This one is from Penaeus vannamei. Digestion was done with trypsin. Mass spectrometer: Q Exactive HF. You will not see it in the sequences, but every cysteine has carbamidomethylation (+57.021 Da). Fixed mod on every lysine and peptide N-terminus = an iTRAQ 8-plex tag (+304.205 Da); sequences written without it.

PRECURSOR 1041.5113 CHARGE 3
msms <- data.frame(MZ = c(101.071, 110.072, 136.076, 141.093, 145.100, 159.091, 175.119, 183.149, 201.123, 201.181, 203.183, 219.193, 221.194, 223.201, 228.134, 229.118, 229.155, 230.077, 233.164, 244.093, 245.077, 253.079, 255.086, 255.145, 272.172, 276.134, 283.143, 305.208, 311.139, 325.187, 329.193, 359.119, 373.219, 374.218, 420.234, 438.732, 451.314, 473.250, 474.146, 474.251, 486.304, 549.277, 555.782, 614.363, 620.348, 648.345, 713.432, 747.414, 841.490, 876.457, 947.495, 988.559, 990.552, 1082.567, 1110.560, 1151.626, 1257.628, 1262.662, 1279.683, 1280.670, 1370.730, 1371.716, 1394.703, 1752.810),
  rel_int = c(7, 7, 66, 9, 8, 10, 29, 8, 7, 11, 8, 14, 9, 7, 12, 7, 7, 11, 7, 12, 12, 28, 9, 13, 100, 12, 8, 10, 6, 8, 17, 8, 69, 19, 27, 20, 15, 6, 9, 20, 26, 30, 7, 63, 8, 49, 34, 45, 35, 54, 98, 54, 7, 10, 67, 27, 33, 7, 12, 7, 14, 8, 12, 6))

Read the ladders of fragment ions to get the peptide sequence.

The neutral mass of the precursor (m/z 1041.5113, 3+) is 3121.512 Da.

With water plus a proton (19.018) as the starting point, the y ladder from the C-terminus reads:
y1 175.119: +156.101 = R
y2 272.172: +97.053 = P
y3 373.219: +101.047 = T
y4 486.304: +113.085 = L/I
y5 614.363: +128.059 = Q
y6 713.432: +99.069 = V
y7 841.490: +128.058 = Q
y8 988.559: +147.069 = F
y9 1151.626: +163.067 = Y
y10 1279.683: +128.057 = Q
y11 1394.703: +115.020 = D
y(n) 1752.810: +358.107 = a gap, left open
Final y -> MH+: 1369.71 = a gap, left open

We read the b series from the N-terminus, starting from a proton (1.007):
b1 420.234: +419.227 = D with the terminal +304.21
b2 549.277: +129.043 = E
b3 648.345: +99.068 = V
b4 747.414: +99.069 = V
b5 876.457: +129.043 = E
b6 947.495: +71.038 = A
b7 1110.560: +163.065 = Y
b8 1257.628: +147.068 = F
b9 1370.730: +113.102 = L/I

Combined: DEVVEAYFL<gap 358.107>DQYFQVQLTPR. These steps give only the mass of each gap. Read L as L or I.

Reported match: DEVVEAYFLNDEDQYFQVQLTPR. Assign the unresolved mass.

NDE weighs 358.112, for the gap of 358.107.
The peptide's calculated mass is 3121.519 Da.

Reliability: very strong
Peak labels: 175.12 is y1, 272.17 is y2, 373.22 is y3, 486.30 is y4, 614.36 is y5, 713.43 is y6, 841.49 is y7, 988.56 is y8, 1151.63 is y9, 1279.68 is y10, 1394.70 is y11, 1752.81 is y14, 420.23 is b1, 549.28 is b2, 648.35 is b3, 747.41 is b4, 876.46 is b5, 947.50 is b6, 1110.56 is b7, 1257.63 is b8, 1370.73 is b9, 255.15 is y2-NH3, 1262.66 is y10-NH3, 620.35 is a3, 1082.57 is a7, 201.12 is internal EV-CO, 228.13 is internal LN, 229.12 is internal EV, 230.08 is internal ND, 244.09 is internal DQ, 245.08 is internal DE, 276.13 is internal FQ, 283.14 is internal YF-CO, 311.14 is internal YF, 359.12 is internal NDE, 474.15 is internal NDED, 101.07 is imm. Q, 136.08 is imm. Y